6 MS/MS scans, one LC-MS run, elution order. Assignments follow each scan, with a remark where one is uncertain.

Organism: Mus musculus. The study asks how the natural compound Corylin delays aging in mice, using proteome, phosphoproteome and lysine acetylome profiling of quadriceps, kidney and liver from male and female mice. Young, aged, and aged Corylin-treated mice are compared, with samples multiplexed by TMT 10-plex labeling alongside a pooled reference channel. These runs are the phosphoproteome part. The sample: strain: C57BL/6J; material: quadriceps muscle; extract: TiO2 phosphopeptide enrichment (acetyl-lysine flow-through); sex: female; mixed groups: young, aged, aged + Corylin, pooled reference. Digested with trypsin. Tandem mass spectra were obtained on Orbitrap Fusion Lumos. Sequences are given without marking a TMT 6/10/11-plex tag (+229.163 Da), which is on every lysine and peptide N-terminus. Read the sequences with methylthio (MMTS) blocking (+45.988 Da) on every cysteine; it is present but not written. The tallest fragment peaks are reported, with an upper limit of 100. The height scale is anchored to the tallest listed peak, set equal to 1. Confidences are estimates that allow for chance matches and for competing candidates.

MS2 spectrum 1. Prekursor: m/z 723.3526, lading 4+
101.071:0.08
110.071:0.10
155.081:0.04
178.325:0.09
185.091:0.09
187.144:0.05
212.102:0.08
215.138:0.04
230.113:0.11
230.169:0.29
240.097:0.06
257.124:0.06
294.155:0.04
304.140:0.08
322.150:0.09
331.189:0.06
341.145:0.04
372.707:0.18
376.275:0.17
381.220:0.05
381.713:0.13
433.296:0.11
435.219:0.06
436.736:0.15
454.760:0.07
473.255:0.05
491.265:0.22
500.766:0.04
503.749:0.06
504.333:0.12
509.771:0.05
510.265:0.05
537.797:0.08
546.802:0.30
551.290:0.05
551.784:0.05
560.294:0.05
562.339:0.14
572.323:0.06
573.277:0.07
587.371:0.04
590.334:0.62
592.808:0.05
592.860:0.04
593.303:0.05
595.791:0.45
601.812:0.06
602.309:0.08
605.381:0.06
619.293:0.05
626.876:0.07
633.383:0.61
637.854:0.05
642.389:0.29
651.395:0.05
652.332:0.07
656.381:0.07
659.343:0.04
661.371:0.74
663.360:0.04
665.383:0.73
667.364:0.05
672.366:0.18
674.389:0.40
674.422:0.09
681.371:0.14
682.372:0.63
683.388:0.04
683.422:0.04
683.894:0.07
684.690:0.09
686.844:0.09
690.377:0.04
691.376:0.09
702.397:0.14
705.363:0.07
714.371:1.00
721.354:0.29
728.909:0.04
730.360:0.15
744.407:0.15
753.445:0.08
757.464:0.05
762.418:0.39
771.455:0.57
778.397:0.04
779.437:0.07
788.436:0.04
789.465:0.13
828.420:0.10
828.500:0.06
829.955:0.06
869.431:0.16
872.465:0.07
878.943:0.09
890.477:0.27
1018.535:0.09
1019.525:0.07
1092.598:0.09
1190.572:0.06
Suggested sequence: SSSVATQQTTLSS[+79.9663]IPSHPS[+79.9663]TAGK [55%]; or SSSVATQQTTLSS[+79.9663]IPSHPST[+79.9663]AGK [20%]; or SSSVATQQTTLS[+79.9663]SIPSHPS[+79.9663]TAGK [5%]; or SSSVATQQTT[+79.9663]LSSIPSHPS[+79.9663]TAGK [5%]
These differ only in where the modification sits.
Measured neutral mass: 2889.381 Da
Marked peaks (top candidate):
101.071 imm. Q
110.071 imm. H
212.102 internal-TAG-H2O
230.113 internal-TAG
230.169 intact tag
304.140 internal-PSH-H2O
322.150 internal-PSH
376.275 y(1)
433.296 y(2)
435.219 y(6)++
454.760 y(7)-H3PO4++
473.255 b(3)-H2O
491.265 b(3)
503.749 y(7)++
504.333 y(3)
546.802 y(9)-H3PO4++
562.339 a(4)
572.323 b(4)-H2O
587.371 y(4)-H2O
590.334 b(4)
595.791 y(9)++
605.381 y(4)
652.332 y(10)++
661.371 b(5)
686.844 y(11)-H3PO4++
730.360 y(12)-H3PO4++
744.407 b(6)-H2O
762.418 b(6)
771.455 y(6)-H3PO4
869.431 y(6)
872.465 b(7)-H2O
890.477 b(7)
1018.535 b(8)
1092.598 y(9)-H3PO4
1190.572 y(9)

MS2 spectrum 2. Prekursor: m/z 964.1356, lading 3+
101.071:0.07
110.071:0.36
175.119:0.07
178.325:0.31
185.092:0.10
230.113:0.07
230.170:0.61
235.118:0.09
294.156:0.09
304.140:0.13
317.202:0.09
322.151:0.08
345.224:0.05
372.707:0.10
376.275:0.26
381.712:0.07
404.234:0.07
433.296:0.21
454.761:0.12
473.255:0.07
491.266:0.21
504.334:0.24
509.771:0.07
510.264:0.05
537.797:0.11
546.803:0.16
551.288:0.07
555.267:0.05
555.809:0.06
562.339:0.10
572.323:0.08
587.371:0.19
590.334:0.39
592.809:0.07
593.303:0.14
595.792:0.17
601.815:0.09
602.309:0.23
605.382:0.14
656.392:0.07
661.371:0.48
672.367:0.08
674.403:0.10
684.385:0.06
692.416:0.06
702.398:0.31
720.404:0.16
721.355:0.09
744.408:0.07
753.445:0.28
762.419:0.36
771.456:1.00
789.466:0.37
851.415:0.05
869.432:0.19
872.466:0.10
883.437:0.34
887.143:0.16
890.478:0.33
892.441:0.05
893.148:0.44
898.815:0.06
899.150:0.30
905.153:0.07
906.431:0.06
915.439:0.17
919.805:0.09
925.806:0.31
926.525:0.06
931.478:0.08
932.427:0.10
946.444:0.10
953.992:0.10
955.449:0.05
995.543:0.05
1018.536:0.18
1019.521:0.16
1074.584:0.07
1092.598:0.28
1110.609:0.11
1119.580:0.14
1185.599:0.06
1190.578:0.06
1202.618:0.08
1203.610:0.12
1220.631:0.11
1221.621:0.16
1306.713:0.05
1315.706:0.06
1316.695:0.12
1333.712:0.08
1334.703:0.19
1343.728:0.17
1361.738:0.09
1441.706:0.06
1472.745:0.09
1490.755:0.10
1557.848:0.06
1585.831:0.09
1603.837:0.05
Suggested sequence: SSSVATQQTTLSS[+79.9663]IPS[+79.9663]HPSTAGK [35%]; or SSSVATQQTTLS[+79.9663]SIPS[+79.9663]HPSTAGK [30%]; or SSSVATQQTTLSS[+79.9663]IPSHPS[+79.9663]TAGK [15%]; or SSSVATQQTTLS[+79.9663]SIPSHPS[+79.9663]TAGK [10%]
These differ only in where the modification sits.
Measured neutral mass: 2889.385 Da
Marked peaks (top candidate):
101.071 imm. Q
110.071 imm. H
185.092 internal-PS
230.113 internal-TQ
230.170 intact tag
235.118 internal-HP
304.140 internal-HPS-H2O
317.202 b(1)
322.151 internal-HPS
376.275 y(1)
404.234 b(2)
433.296 y(2)
454.761 y(7)-H2O++
473.255 b(3)-H2O
491.266 b(3)
504.334 y(3)
546.803 y(9)-H3PO4++
562.339 a(4)
572.323 b(4)-H2O
587.371 y(4)-H2O
590.334 b(4)
595.792 y(9)++
605.382 y(4)
661.371 b(5)
674.403 y(5)-H2O
692.416 y(5)
744.408 b(6)-H2O
762.419 b(6)
771.456 y(6)-H2O
789.466 y(6)
872.466 b(7)-H2O
890.478 b(7)
926.525 y(7)
931.478 precursor-H3PO4+++
995.543 y(8)-H3PO4
1018.536 b(8)
1092.598 y(9)-H3PO4
1119.580 b(9)
1190.578 y(9)
1202.618 b(10)-H2O
1203.610 b(10)-NH3
1220.631 b(10)
1315.706 b(11)-H2O
1316.695 b(11)-NH3
1333.712 b(11)

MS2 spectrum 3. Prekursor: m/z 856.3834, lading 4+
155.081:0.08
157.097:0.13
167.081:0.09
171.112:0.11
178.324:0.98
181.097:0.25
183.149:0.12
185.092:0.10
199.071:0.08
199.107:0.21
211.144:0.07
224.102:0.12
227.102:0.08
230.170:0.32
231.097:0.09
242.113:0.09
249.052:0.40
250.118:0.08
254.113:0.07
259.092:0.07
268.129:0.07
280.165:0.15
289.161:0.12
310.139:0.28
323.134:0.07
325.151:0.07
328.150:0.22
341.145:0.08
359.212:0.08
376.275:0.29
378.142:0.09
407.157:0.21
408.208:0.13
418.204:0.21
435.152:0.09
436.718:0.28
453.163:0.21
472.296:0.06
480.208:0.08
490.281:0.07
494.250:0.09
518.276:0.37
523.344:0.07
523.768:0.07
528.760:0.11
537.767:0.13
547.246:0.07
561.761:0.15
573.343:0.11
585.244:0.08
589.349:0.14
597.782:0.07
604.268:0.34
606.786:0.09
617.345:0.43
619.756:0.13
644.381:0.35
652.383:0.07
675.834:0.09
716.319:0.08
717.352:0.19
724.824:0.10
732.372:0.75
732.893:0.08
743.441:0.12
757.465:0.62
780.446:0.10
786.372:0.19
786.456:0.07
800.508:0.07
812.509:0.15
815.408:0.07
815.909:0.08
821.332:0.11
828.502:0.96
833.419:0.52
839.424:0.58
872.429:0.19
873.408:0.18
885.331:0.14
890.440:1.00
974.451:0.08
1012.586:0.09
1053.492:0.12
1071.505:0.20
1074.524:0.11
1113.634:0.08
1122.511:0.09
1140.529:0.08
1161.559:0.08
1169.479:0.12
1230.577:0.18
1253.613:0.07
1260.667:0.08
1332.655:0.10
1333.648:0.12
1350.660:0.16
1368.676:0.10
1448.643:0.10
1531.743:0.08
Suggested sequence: SNSVDTGPSSSLSTPTEPLS[+79.9663]PTSS[+79.9663]LGEERN [90%]
Calculated mass: 3421.5014 Da
Precursor mass error: +0.9 ppm
Bond coverage: 13 of 29
Measured neutral mass: 3421.504 Da
Marked peaks:
224.102 internal-GPS-H2O
230.170 intact tag
242.113 internal-GPS
289.161 y(2)
310.139 internal-PTE-H2O
328.150 internal-PTE
378.142 internal-PLS[+79.9663]
418.204 y(3)
490.281 a(3)
518.276 b(3)
547.246 y(4)
585.244 y(10)++
589.349 a(4)
604.268 y(5)
617.345 b(4)
619.756 y(11)-H3PO4++
717.352 y(6)
724.824 y(13)-H3PO4++
732.372 b(5)
786.372 y(7)-H3PO4
815.408 b(6)-H2O
833.419 b(6)
872.429 b(7)-H2O
873.408 b(7)-NH3
890.440 b(7)
974.451 y(9)-H3PO4
1071.505 y(10)-H3PO4
1074.524 b(9)
1161.559 b(10)
1169.479 y(10)
1230.577 b(11)-H2O
1448.643 y(13)-H3PO4
1531.743 b(14)-H2O

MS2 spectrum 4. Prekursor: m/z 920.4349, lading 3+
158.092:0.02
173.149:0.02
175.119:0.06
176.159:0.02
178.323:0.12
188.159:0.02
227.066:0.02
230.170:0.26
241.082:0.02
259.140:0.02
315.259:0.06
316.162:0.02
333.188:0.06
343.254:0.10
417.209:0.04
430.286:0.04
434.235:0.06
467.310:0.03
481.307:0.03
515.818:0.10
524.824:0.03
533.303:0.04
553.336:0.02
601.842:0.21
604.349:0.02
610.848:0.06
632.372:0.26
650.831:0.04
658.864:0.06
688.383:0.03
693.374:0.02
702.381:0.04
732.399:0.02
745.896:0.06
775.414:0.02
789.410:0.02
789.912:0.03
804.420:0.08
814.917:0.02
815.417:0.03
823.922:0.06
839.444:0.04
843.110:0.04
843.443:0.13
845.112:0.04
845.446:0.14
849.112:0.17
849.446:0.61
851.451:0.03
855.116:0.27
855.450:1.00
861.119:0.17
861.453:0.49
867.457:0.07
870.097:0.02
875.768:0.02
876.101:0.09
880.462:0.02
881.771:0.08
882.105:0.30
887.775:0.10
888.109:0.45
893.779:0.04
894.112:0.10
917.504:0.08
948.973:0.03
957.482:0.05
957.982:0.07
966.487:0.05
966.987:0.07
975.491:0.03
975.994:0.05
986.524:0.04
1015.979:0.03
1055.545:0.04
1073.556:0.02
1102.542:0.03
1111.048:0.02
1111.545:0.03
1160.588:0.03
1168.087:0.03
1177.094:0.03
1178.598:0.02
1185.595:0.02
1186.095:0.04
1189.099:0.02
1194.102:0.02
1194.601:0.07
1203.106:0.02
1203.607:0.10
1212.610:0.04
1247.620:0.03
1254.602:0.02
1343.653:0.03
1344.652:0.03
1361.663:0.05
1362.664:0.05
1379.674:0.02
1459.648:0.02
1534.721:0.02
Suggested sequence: LSSSKS[+79.9663]GDNSSSS[+79.9663]LGDVVTGTR [95%]
Calculated mass: 2758.2829 Da
Precursor mass error: -0.0 ppm
Bond coverage: 12 of 21
Measured neutral mass: 2758.283 Da
Marked peaks:
158.092 y(1)-NH3
175.119 y(1)
230.170 intact tag
259.140 y(2)-NH3
315.259 a(1)
316.162 y(3)-NH3
333.188 y(3)
343.254 b(1)
417.209 y(4)-NH3
430.286 b(2)
434.235 y(4)
481.307 b(5)++
515.818 b(6)-H3PO4++
533.303 y(5)
601.842 b(8)-H3PO4++
604.349 b(4)
632.372 y(6)
650.831 b(8)++
658.864 b(9)-H3PO4++
702.381 b(10)-H3PO4++
745.896 b(11)-H3PO4++
789.410 b(12)-H3PO4++
789.912 b(12)-H3PO4++ M+1
804.420 y(8)
887.775 precursor-H3PO4+++
917.504 y(9)
986.524 y(10)-H3PO4
1073.556 y(11)-H3PO4
1160.588 y(12)-H3PO4
1247.620 y(13)-H3PO4
1361.663 y(14)-H3PO4
1362.664 y(14)-H3PO4 M+1
1459.648 y(14)

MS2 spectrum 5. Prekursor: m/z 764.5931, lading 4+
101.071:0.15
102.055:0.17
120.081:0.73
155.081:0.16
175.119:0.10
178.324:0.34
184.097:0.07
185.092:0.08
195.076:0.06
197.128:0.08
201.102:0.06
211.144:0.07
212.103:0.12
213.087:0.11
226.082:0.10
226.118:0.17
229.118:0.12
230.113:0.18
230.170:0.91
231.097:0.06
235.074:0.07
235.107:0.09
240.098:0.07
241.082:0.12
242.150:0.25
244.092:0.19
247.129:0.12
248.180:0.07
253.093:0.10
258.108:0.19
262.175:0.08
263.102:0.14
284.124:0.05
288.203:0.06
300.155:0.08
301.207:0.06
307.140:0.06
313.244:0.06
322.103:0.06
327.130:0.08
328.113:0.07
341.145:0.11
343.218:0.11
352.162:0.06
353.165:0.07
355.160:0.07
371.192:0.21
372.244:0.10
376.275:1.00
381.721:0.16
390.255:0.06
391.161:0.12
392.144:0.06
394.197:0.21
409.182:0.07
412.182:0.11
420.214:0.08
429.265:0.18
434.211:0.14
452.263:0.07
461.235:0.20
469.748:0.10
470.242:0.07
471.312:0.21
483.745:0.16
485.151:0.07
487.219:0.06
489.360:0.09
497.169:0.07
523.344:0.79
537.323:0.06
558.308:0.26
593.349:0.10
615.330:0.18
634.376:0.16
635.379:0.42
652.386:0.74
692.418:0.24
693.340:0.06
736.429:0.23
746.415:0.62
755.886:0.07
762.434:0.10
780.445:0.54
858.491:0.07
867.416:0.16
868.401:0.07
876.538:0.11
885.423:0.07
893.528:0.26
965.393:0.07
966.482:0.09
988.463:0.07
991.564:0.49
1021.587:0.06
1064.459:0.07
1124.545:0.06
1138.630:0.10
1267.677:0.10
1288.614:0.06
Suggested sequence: AGAEGS[+79.9663]S[+79.9663]NVFSM[+15.9949]FDQTQIQEFK [65%]; or AGAEGS[+79.9663]SNVFS[+79.9663]M[+15.9949]FDQTQIQEFK [20%]; or AGAEGSS[+79.9663]NVFS[+79.9663]M[+15.9949]FDQTQIQEFK [10%]
These differ only in where the modification sits.
Measured neutral mass: 3054.343 Da
Marked peaks (top candidate):
101.071 imm. Q
102.055 imm. E
120.081 imm. F
230.170 intact tag
240.098 internal-GAE-H2O
258.108 internal-GAE
262.175 y(2)++
301.207 b(1)
371.192 internal-IQE
376.275 y(1)
381.721 y(4)-H2O++
391.161 internal-FDQ
429.265 b(3)
497.169 internal-SM[+15.9949]FD
523.344 y(2)
558.308 b(4)
615.330 b(5)
634.376 y(3)-H2O
652.386 y(3)
762.434 y(4)-H2O
780.445 y(4)
893.528 y(5)
965.393 b(8)-H3PO4
1021.587 y(6)
1064.459 b(9)-H3PO4

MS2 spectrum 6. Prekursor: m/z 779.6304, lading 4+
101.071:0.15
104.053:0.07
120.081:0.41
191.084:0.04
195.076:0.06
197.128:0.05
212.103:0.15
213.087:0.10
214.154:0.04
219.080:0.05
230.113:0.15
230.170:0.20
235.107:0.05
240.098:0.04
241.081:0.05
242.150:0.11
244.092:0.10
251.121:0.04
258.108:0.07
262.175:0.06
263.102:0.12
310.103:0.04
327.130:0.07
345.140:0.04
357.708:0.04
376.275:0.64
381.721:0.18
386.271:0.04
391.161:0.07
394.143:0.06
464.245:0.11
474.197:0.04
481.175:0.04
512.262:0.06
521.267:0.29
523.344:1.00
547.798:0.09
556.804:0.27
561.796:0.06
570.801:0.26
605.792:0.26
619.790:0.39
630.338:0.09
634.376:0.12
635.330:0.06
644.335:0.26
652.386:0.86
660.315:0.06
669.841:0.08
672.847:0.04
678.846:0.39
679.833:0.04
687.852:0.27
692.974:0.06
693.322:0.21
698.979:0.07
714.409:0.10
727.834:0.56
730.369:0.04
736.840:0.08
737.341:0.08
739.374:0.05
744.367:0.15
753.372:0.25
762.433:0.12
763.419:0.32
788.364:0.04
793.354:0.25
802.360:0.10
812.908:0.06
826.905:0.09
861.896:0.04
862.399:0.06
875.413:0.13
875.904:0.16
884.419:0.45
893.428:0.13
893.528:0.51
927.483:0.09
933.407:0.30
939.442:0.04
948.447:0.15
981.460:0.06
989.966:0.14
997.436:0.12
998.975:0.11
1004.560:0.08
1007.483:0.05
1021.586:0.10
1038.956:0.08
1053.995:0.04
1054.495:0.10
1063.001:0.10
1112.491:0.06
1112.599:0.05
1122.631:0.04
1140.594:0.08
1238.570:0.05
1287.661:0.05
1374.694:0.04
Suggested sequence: RAGAEGSS[+79.9663]NVFSMFDQTQIQEFK [50%]; or RAGAEGS[+79.9663]SNVFSMFDQTQIQEFK [45%]
These differ only in where the modification sits.
Measured neutral mass: 3114.492 Da
Marked peaks (top candidate):
101.071 imm. Q
104.053 imm. M
120.081 imm. F
191.084 internal-SM-CO
212.103 internal-QT-H2O
214.154 internal-QI-CO
219.080 internal-SM
230.113 internal-QT
230.170 intact tag
235.107 internal-FS
240.098 internal-QE-H2O
242.150 internal-QI
244.092 internal-DQ
258.108 internal-QE
262.175 y(2)++
263.102 internal-FD
327.130 internal-DQT-H2O
345.140 internal-DQT
357.708 b(5)++
376.275 y(1)
381.721 y(4)-H2O++
386.271 b(1)
391.161 internal-FDQ
394.143 internal-MFD
464.245 b(8)-H3PO4++
481.175 internal-SMFD
521.267 b(9)-H3PO4++
523.344 y(2)
570.801 b(10)-H3PO4++
619.790 b(10)++
634.376 y(3)-H2O
644.335 b(11)-H3PO4++
652.386 y(3)
687.852 b(12)-H3PO4++
693.322 b(11)++
714.409 b(5)
727.834 b(12)-H2O++
736.840 b(12)++
737.341 b(12)++ M+1
753.372 b(13)-H3PO4++
762.433 y(4)-H2O
763.419 y(4)-NH3
793.354 b(13)-H2O++
802.360 b(13)++
826.905 b(14)-H3PO4++
884.419 b(15)-H3PO4++
893.528 y(5)
927.483 b(8)-H3PO4
933.407 b(15)++
948.447 b(16)-H3PO4++
997.436 b(16)++
998.975 b(17)-H3PO4++
1004.560 y(6)-NH3
1021.586 y(6)
1038.956 b(17)-H2O++
1063.001 b(18)-H3PO4++
1122.631 y(7)
1140.594 b(10)-H3PO4
1238.570 b(10)
1287.661 b(11)-H3PO4
1374.694 b(12)-H3PO4